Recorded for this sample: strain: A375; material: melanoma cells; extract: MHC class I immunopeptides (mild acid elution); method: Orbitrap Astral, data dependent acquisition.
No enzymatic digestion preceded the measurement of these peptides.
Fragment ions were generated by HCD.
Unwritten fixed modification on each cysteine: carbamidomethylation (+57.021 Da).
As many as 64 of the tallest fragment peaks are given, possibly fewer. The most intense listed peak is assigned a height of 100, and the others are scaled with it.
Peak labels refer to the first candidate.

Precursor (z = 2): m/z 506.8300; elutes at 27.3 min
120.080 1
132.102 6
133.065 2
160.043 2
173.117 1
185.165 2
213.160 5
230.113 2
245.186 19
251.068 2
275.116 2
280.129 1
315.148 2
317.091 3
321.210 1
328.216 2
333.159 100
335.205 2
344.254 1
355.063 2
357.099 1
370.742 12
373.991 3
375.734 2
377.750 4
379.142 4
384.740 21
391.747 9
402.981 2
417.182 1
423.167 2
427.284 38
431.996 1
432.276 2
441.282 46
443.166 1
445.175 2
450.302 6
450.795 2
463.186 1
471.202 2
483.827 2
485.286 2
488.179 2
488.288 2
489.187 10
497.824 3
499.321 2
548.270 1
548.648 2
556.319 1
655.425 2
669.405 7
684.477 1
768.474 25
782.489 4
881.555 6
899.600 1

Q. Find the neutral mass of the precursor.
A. 1011.645 Da = 2 × (m/z − 1.00728).

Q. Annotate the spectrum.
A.
m/z 441.282: b(8)++
m/z 768.474: b(7)
m/z 384.740: b(7)++
m/z 245.186: y(2)
m/z 669.405: b(6)
m/z 881.555: b(8)
m/z 450.302: y(8)++
m/z 132.102: y(1)
m/z 497.824: precursor-H2O++
m/z 375.734: b(7)-H2O++
m/z 335.205: b(6)++
m/z 450.795: y(8)++ iso1
m/z 432.276: b(8)-H2O++
m/z 485.286: b(4)
m/z 899.600: y(8)
m/z 344.254: y(3)
m/z 684.477: y(6)
m/z 556.319: b(5)

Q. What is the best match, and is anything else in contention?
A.
- [Acetyl]-ASKRALVIL: 99%